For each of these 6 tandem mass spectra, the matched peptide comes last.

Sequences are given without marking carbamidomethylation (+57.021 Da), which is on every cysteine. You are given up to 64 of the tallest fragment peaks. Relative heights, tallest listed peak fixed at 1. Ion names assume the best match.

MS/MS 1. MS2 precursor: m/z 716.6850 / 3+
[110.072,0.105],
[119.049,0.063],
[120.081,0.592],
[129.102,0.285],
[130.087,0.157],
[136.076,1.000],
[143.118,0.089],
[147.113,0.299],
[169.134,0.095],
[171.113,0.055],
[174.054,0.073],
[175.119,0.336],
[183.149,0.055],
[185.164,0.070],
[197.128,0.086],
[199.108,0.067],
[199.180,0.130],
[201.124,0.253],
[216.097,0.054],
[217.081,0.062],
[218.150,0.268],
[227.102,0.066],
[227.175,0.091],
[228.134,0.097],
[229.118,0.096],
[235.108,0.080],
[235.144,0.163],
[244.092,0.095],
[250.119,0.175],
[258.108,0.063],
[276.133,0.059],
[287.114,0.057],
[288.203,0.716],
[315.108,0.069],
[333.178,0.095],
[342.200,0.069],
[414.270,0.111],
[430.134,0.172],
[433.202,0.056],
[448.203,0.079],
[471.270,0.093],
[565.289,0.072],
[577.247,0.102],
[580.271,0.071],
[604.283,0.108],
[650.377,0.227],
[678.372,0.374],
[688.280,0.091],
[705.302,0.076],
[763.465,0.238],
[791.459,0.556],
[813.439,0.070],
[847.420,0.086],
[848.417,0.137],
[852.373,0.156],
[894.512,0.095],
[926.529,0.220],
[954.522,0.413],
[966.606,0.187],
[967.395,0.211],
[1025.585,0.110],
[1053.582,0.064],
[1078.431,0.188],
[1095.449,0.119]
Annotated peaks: 147.113 y1, 218.150 y2, 333.178 y3, 448.203 y4, 577.247 y5, 705.302 y6, 852.373 y7, 967.395 y8, 1095.449 y9, 565.289 b4, 678.372 b5, 791.459 b6, 954.522 b7, 1053.582 b8, 129.102 y1-H2O, 130.087 y1-NH3, 201.124 y2-NH3, 688.280 y6-NH3, 1078.431 y9-NH3, 650.377 a5, 763.465 a6, 926.529 a7, 199.180 int. LI-CO, 216.097 int. QD-CO, 227.175 int. LI, 228.134 int. VQ, 244.092 int. QD, 258.108 int. QE, 276.133 int. FQ, 120.081 imm(F), 136.076 imm(Y)
Candidate: FRNFLIYVQDFQEDDAK (99%)

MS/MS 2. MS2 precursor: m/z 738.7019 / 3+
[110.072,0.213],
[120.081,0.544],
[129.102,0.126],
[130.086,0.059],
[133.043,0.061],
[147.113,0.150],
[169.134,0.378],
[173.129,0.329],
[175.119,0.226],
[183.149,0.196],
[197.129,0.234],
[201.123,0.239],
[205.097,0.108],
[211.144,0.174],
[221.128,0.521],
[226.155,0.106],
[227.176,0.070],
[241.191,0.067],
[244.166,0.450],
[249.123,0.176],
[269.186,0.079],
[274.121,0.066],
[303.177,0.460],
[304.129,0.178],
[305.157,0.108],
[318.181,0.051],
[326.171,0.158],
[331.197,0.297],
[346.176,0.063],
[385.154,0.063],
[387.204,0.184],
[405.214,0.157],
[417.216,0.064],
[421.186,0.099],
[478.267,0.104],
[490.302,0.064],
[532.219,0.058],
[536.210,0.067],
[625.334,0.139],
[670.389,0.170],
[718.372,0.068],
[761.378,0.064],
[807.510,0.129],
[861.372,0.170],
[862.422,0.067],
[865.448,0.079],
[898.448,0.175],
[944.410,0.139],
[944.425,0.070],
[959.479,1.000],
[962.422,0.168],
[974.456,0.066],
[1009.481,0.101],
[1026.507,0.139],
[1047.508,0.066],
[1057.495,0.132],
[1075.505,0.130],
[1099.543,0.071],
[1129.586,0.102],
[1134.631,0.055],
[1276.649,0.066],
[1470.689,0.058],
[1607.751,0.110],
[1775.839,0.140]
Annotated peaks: 147.113 y1, 244.166 y2, 331.197 y3, 478.267 y4, 625.334 y5, 898.448 y7, 1026.507 y8, 1470.689 y12, 1607.751 y13, 1775.839 y15, 211.144 b2, 974.456 b9, 1075.505 b10, 129.102 y1-H2O, 130.086 y1-NH3, 226.155 y2-H2O, 1009.481 y8-NH3, 944.425 y16-NH3++, 1057.495 b10-H2O, 183.149 a2, 1047.508 a10, 326.171 int. PVE, 536.210 int. PAHDD, 110.072 imm(H), 120.081 imm(F), 133.043 imm(C(cam))
Candidate: LPVEPAHDDTIQCLFFSPK (99%)

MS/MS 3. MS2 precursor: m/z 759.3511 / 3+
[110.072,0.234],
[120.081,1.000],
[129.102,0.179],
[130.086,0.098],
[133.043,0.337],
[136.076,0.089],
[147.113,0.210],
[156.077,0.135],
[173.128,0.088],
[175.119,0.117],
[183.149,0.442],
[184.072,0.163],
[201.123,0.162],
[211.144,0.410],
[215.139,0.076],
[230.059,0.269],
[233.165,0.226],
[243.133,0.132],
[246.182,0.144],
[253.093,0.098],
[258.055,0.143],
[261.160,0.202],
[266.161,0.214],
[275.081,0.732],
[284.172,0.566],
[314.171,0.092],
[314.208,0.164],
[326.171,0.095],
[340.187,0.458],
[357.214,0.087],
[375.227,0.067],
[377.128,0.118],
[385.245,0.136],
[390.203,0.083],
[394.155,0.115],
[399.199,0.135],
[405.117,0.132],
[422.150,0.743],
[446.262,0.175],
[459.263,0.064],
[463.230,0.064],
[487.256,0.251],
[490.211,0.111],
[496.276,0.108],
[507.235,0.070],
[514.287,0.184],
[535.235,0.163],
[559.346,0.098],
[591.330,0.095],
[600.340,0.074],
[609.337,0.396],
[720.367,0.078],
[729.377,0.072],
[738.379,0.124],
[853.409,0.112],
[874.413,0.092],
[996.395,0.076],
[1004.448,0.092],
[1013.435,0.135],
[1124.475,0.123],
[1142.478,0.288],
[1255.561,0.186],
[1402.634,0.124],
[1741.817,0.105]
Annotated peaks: 147.113 y1, 284.172 y2, 399.199 y3, 609.337 y5, 738.379 y6, 853.409 y7, 1013.435 y8, 1142.478 y9, 1255.561 y10, 1402.634 y11, 1741.817 y14, 275.081 b2, 422.150 b3, 535.235 b4, 874.413 b7, 129.102 y1-H2O, 130.086 y1-NH3, 266.161 y2-H2O, 591.330 y5-H2O, 720.367 y6-H2O, 1124.475 y9-H2O, 258.055 b2-NH3, 1004.448 b8-NH3, 133.043 a1, 394.155 a3, 507.235 a4, 183.149 int. LP-CO, 211.144 int. LP, 215.139 int. LE-CO, 233.165 int. FL-CO, 243.133 int. LE, 253.093 int. DH, 261.160 int. FL, 326.171 int. PID, 340.187 int. PLE, 390.203 int. LEF, 463.230 int. PIDH, 487.256 int. PLEF, 600.340 int. PLEFL, 729.377 int. PLEFLE, 110.072 imm(H), 120.081 imm(F)
Candidate: CNFLPLEFLECDEPIDHK (99%)

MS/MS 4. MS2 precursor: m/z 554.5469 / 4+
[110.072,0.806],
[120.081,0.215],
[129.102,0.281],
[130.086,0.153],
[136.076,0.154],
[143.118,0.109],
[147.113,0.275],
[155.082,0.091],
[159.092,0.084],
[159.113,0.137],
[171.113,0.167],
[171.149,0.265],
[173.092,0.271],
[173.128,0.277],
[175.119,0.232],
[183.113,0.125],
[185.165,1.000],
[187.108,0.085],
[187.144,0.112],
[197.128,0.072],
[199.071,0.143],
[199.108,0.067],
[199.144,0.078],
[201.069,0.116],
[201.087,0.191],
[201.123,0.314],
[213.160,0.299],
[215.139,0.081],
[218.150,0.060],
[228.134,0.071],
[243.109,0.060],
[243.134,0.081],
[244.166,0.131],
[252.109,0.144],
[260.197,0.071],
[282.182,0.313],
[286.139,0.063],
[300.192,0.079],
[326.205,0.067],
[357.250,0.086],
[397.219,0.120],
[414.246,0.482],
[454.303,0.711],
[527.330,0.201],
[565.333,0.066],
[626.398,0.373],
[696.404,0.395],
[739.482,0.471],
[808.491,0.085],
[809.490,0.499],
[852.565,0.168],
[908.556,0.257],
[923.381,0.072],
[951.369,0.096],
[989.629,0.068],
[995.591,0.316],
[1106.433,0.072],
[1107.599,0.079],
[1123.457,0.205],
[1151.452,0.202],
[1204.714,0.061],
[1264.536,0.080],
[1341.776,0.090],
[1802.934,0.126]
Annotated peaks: 175.119 y1, 414.246 y4, 527.330 y5, 626.398 y6, 739.482 y7, 852.565 y8, 989.629 y9, 1204.714 y11, 1341.776 y12, 1802.934 y16, 213.160 b2, 397.219 y4-NH3, 185.165 a2, 282.182 int. IPA, 110.072 imm(H)
Candidate: LVAESENMHNTHIIVIPAAR (99%)

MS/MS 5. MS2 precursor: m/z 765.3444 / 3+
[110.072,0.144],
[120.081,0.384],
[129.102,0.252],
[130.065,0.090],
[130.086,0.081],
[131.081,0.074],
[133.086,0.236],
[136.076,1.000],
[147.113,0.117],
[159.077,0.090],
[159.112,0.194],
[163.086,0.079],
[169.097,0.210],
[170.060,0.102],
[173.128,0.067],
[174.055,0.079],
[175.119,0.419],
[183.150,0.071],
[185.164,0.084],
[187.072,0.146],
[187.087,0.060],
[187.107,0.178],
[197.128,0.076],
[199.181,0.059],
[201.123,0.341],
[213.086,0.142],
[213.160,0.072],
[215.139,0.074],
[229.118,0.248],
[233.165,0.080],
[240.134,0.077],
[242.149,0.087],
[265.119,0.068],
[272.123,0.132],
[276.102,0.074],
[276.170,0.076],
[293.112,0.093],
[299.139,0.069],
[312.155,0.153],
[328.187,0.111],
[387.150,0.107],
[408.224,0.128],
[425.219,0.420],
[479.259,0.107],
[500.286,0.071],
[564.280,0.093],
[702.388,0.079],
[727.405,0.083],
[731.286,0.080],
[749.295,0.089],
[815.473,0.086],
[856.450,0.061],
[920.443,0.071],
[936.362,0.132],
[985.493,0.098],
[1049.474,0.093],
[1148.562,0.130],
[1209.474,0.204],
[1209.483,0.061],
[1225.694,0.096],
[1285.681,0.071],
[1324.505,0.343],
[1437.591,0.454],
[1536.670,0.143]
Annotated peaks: 175.119 y1, 564.280 y4, 920.443 y7, 749.295 b6, 727.405 y6-CH4SO, 856.450 y7-CH4SO, 985.493 y8-CH4SO, 1148.562 y9-CH4SO, 731.286 b6-H2O, 136.076 imm(Y)
Candidate: ECLM(ox)QAVAYYEENLELM(ox)R (90%)

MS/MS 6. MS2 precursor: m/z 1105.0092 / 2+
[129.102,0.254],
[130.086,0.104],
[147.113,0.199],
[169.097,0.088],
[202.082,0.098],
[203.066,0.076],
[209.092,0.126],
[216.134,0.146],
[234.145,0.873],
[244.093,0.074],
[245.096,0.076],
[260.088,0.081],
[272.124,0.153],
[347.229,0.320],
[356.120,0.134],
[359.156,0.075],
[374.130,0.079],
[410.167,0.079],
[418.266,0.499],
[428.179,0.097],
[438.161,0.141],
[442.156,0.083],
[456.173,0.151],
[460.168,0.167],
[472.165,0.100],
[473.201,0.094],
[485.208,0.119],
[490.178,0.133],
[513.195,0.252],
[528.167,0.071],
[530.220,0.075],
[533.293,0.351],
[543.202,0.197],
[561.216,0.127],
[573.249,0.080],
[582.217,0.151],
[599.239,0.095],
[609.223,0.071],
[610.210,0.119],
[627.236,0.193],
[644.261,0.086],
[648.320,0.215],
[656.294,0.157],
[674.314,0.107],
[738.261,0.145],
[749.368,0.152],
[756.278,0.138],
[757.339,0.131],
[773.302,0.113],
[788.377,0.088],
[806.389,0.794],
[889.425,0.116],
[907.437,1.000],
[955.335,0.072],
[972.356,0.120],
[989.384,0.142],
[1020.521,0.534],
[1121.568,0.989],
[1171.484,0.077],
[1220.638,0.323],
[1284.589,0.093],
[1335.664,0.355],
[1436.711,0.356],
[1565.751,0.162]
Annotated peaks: 147.113 y1, 234.145 y2, 347.229 y3, 418.266 y4, 533.293 y5, 648.320 y6, 749.368 y7, 806.389 y8, 907.437 y9, 1020.521 y10, 1121.568 y11, 1220.638 y12, 1335.664 y13, 1436.711 y14, 1565.751 y15, 272.124 b3, 359.156 b4, 473.201 b5, 530.220 b6, 644.261 b7, 773.302 b8, 989.384 b10, 130.086 y1-NH3, 216.134 y2-H2O, 788.377 y8-H2O, 889.425 y9-H2O, 456.173 b5-NH3, 513.195 b6-NH3, 627.236 b7-NH3, 756.278 b8-NH3, 972.356 b10-NH3, 1171.484 b12-H2O, 129.102 a2, 202.082 int. SN, 203.066 int. DS, 244.093 int. NE, 260.088 int. GDS, 374.130 int. GDSN, 460.168 int. NETD
Candidate: VGDSNGNETDVTLTGTDDAISK (99%)

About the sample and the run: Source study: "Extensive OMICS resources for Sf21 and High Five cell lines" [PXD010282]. Species in the dataset: Spodoptera frugiperda and Trichoplusia ni. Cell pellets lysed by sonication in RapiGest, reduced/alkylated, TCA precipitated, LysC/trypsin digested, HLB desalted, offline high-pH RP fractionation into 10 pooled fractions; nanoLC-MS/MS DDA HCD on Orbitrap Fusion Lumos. Protein cleavage by trypsin. Multiply charged fragments may be listed at their singly charged m/z, since the data were charge-deconvoluted.